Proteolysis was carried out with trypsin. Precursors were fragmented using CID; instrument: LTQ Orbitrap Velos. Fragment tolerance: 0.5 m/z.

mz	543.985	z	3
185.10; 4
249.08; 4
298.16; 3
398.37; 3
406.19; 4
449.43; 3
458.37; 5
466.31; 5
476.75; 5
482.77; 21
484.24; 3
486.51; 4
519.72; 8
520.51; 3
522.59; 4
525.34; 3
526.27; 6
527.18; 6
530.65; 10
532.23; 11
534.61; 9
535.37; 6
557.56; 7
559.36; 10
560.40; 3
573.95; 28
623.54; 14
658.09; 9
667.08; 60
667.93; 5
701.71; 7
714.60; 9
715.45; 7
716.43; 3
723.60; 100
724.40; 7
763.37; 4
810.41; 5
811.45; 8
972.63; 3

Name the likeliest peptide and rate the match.
ALISVSDKTGVVELAK (confidence 99%)

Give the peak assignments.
[(559.36, "y5"), (530.65, "y10^2+"), (573.95, "y11^2+"), (623.54, "y12^2+"), (667.08, "y13^2+"), (723.60, "y14^2+"), (482.77, "y14^3+"), (185.10, "b2"), (298.16, "b3"), (484.24, "b5"), (458.37, "b9^2+"), (972.63, "b10"), (714.60, "y14-18^2+"), (466.31, "b5-18"), (560.40, "y5 isotope")]